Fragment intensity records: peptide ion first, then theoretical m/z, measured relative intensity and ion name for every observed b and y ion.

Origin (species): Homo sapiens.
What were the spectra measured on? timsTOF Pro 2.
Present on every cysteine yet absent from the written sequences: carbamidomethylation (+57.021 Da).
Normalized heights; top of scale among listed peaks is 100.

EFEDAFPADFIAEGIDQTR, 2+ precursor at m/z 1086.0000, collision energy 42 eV
1650.8123 [22] = y15
1579.7751 [25] = y14
1432.7067 [45] = y13
1353.5997 [39] = b12
1335.6539 [14] = y12
1282.5626 [5] = b11
1264.6168 [25] = y11
1149.5898 [7] = y10
1022.4102 [27] = b9
1002.5214 [21] = y9
907.3832 [13] = b8
889.4374 [10] = y8
836.3461 [37] = b7
818.4003 [62] = y7
739.2933 [100] = b6
689.3577 [8] = y6
632.3362 [12] = y5
592.2249 [60] = b5
521.1878 [38] = b4
519.2521 [45] = y4
404.2252 [27] = y3

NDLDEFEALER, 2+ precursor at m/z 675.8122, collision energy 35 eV
1121.5474 [25] = y9
893.4363 [35] = y7
764.3937 [100] = y6
617.3253 [42] = y5
587.2308 [70] = b5
488.2827 [44] = y4
304.1616 [51] = y2
230.0771 [67] = b2

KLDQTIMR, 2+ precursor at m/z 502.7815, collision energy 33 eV
876.4608 [78] = y7
763.3767 [28] = y6
648.3497 [100] = y5
520.2912 [69] = y4
485.2718 [46] = b4

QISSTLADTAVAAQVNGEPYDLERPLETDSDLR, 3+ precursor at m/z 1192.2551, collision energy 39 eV
1667.3077 [60] = y31++
1473.2098 [12] = y27++
1437.6913 [83] = y26++
1380.1777 [100] = y25++
1330.6598 [67] = y11
1329.6539 [21] = y24++
1294.1354 [50] = y23++
1244.6012 [53] = y22++
1229.6372 [10] = b13
1173.5641 [72] = y20++
1158.6001 [40] = b12
1109.5348 [71] = y19++
1087.5630 [40] = b11
1045.5160 [49] = y9
1002.9791 [87] = y17++
909.9471 [56] = y15++
816.4098 [96] = b8
779.8890 [35] = y13++
706.3366 [49] = y6
701.3828 [36] = b7
665.8335 [58] = y11++
630.3457 [62] = b6
601.3122 [77] = y10++
517.2617 [65] = b5
329.1819 [60] = b3
288.2030 [88] = y2
242.1499 [62] = b2

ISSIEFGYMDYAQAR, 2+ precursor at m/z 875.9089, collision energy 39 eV
1377.6031 [46] = b12
1350.5784 [53] = y11
1221.5358 [57] = y10
1074.4673 [55] = y9
1017.4459 [26] = y8
897.4352 [42] = b8
854.3825 [62] = y7
734.3719 [65] = b7
723.3420 [42] = y6
608.3151 [24] = y5
530.2820 [81] = b5
401.2395 [69] = b4
374.2146 [61] = y3
288.1554 [100] = b3
201.1234 [28] = b2

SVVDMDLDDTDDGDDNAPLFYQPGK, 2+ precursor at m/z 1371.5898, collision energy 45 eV
1321.5100 [36] = b12
990.4084 [90] = b9
949.5142 [43] = y8
875.3815 [17] = b8
760.3546 [16] = b7
739.3774 [100] = y6
647.2705 [69] = b6
592.3090 [95] = y5
532.2435 [60] = b5
429.2456 [98] = y4
301.1870 [76] = y3

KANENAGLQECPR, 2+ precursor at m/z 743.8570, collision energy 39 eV
930.4462 [49] = y8
859.4091 [78] = y7
798.4105 [31] = b8
689.3035 [85] = y5
628.3049 [55] = b6
557.2678 [100] = b5
272.1717 [71] = y2